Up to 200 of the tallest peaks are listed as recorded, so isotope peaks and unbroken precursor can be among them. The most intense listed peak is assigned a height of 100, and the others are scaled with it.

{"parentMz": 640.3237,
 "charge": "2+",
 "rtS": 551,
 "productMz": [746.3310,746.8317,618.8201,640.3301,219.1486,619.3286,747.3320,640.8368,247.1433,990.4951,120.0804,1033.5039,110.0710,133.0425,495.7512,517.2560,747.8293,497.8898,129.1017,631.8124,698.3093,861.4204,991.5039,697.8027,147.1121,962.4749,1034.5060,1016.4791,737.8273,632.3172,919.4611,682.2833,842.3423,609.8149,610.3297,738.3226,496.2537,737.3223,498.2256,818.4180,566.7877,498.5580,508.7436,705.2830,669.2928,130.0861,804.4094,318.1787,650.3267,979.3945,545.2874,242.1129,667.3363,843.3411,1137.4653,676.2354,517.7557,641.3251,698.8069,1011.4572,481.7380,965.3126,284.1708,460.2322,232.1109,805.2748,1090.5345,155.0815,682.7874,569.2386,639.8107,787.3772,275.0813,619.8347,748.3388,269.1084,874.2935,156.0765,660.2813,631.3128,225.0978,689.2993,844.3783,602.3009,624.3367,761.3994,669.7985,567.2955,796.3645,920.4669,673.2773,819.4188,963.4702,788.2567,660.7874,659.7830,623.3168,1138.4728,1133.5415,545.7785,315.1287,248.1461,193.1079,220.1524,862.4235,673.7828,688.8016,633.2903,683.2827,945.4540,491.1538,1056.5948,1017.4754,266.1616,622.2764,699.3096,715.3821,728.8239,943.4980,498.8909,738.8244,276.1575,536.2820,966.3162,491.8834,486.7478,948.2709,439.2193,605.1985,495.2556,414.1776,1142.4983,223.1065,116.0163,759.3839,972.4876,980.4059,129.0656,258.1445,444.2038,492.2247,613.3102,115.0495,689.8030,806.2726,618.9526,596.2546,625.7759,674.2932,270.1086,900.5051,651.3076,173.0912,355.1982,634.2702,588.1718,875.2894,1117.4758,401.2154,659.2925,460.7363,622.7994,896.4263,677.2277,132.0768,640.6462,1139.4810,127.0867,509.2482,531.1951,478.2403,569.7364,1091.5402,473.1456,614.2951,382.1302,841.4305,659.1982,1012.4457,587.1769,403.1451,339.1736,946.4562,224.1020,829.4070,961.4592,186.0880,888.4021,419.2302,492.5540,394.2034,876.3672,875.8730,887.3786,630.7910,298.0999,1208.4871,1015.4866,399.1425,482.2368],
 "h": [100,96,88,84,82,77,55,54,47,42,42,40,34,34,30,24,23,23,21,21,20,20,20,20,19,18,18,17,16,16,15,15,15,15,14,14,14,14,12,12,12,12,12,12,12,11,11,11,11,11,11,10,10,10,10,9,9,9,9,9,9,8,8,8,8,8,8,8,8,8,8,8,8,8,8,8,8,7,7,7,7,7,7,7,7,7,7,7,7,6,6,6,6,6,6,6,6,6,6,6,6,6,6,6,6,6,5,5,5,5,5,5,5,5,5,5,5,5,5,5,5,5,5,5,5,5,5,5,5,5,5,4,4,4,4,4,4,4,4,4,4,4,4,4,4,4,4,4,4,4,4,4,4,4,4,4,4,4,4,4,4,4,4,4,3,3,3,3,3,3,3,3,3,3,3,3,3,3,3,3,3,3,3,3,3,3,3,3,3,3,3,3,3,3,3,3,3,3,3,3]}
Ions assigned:
y(1) +K	147.1121
y(2) +E	276.1575
y(3) +Y	439.2193
y(4) +K[Carbamyl]	610.3297
y(5) +G	667.3363
y(6) +H	804.4094
y(7) +G	861.4204
y(8) +T	962.4749
y(8)++	481.7380
y(9) +A	1033.5039
y(9)++	517.2560
y(10)++ +V	566.7877
b(2) +FV	247.1433
b(3) +A	318.1787
b(4) +T	419.2302
b(6) +GH	613.3102
b(8) +GK[Carbamyl]	841.4305
b(10) +YE	1133.5415
y(1)-H2O	129.1017
y(1)-NH3	130.0861
y(2)-H2O	258.1445
y(5)-NH3	650.3267
y(6)-NH3	787.3772
y(7)-NH3	844.3783
y(8)-NH3	945.4540
y(9)-H2O	1015.4866
y(9)-NH3	1016.4791
y(9)-NH3++	508.7436
b(4)-H2O	401.2154
a(2)	219.1486
prec-H2O++	631.3128
prec-NH3++	631.8124
H immonium	110.0710
F immonium	120.0804
a(2) 13C	220.1524
b(2) 13C	248.1461
y(8)++ 13C	482.2368
y(9)-NH3++ 13C	509.2482
y(9)++ 13C	517.7557
prec-NH3++ 13C	632.3172
y(7) 13C	862.4235
y(8)-NH3 13C	946.4562
y(8) 13C	963.4702
y(9)-NH3 13C	1017.4754
y(9) 13C	1034.5060
Interpretation: FVATGHGK[Carbamyl]YEK
Confidence: 80%
Observed mass: 1278.633 Da

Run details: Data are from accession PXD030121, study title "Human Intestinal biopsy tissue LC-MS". Taxonomy: Homo sapiens. Proteomic analysis of colon biopsy tissue from ulcerative colitis patients, comparing responders and non-responders to infliximab, and severe versus mild disease without infliximab history. The aim is to identify candidate drug targets and predictors of non-response to infliximab. The sample: material: colon biopsy tissue; clinical group: severe ulcerative colitis; treatment: none (no infliximab history). Digestion enzyme: trypsin. Setup: Orbitrap Exploris 480, HCD.